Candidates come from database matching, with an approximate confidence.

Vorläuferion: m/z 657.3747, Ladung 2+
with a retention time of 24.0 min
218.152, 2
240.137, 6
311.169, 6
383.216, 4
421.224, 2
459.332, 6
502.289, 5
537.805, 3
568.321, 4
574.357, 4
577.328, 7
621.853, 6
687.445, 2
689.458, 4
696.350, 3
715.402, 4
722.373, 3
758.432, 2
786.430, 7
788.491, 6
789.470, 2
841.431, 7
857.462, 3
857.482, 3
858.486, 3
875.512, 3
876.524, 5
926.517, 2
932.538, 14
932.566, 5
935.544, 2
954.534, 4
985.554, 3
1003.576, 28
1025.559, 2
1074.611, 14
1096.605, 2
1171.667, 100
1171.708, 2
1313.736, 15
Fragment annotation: y12 (1171.667), y10 (1003.576), prec (1313.736), y11 (1074.611), y9 (932.538), y12-H2O++ (577.328), y4 (459.332), b3 (240.137), y13++ (621.853), b4 (311.169), y7 (788.491), y10++ (502.289), y5 (574.357), y8-NH3 (858.486), b9-H2O (722.373), y11++ (537.805), y8 (875.512), y10-H2O (985.554), y2 (218.152), b6-H2O (421.224), y6 (687.445), b12 (1096.605)
Leading candidate: AAPAAGSTLDKIAK (confidence 0.99)
Monoisotopic mass: 1312.7351 Da | Backbone bonds with an ion: 11 of 13 | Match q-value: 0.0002 | Protein: Glutamate/aspartate import solute-binding protein (gltI, P37902) | Species: Escherichia coli | Specificity: one end was not made by the enzyme | Residues whose order the peaks leave open: K11-I12, A13-K14

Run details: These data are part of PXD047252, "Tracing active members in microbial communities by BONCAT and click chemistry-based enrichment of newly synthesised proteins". The study's record names Saccharomyces cerevisiae and Escherichia coli str. K-12 substr. W3110. Experimental condition: extract: newly synthesised protein eluate (amino acid-blocked streptavidin beads). Proteins were digested with trypsin. Data acquired on Bruker Daltonics timsTOF series.